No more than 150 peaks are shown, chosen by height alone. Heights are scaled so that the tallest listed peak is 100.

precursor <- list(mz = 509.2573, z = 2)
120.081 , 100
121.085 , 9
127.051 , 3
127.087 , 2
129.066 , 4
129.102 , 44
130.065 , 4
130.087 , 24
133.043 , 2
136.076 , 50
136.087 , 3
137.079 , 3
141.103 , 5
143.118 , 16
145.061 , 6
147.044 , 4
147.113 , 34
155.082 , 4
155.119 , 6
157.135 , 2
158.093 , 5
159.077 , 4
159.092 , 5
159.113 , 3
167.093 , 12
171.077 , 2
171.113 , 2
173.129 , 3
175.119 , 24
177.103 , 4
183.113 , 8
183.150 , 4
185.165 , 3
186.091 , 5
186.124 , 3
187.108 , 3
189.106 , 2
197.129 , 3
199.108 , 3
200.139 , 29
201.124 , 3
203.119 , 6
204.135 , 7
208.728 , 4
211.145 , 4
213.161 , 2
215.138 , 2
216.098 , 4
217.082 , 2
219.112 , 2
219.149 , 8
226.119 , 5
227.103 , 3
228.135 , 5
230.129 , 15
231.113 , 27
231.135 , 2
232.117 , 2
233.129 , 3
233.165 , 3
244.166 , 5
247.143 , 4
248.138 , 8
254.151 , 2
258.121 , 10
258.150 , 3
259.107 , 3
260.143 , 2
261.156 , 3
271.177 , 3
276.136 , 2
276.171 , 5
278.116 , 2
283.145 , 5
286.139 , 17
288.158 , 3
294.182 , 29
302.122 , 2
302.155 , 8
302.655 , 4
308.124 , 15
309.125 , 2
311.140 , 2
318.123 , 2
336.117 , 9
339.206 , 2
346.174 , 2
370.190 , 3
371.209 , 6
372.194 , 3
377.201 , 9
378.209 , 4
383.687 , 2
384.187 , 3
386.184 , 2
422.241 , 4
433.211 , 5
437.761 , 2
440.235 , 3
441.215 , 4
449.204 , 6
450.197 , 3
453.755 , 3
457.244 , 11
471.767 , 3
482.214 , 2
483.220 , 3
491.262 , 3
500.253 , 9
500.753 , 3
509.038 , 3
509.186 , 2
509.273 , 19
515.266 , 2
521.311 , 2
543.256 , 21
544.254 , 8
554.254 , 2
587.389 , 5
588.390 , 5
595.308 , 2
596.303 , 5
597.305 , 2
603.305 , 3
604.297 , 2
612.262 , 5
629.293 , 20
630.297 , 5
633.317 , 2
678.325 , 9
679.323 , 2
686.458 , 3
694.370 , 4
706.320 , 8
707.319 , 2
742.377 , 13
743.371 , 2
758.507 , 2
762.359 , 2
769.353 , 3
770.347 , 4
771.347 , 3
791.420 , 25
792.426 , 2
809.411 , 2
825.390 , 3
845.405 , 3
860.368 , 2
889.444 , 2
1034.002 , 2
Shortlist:
1) QFLD(cam)YFK - good
Modified residues: carbamidomethylation on D4 | Share of listed intensity explained: 48% | Bond coverage: 6 of 6 | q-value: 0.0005 | Neutral mass: 1016.500 Da | Order not fixed by the main ion series: none
Fragment annotation: 147.11 -> y1, 294.18 -> y2, 457.24 -> y3, 629.29 -> y4, 742.38 -> y5, 889.44 -> y6, 276.14 -> b2, 129.10 -> y1-H2O, 130.09 -> y1-NH3, 276.17 -> y2-H2O, 612.26 -> y4-NH3, 258.12 -> b2-H2O, 259.11 -> b2-NH3, 371.21 -> b3-H2O, 372.19 -> b3-NH3, 543.26 -> b4-H2O, 706.32 -> b5-H2O, 248.14 -> a2, 500.25 -> precursor-H2O++, 283.15 -> internal YF-CO, 286.14 -> internal LD(cam), 308.12 -> internal D(cam)Y-CO, 311.14 -> internal YF, 336.12 -> internal D(cam)Y, 433.21 -> internal FLD(cam), 449.20 -> internal LD(cam)Y, 120.08 -> Imm-F, 136.08 -> Imm-Y, 121.09 -> Imm-F isotope, 137.08 -> Imm-Y isotope, 309.13 -> internal D(cam)Y-CO isotope, 500.75 -> precursor-H2O++ isotope, 544.25 -> b4-H2O isotope, 630.30 -> y4 isotope, 707.32 -> b5-H2O isotope

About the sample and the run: Proteins were subjected to digestion with trypsin. The fragmentation method was HCD, and the measurements were made on Q Exactive HF.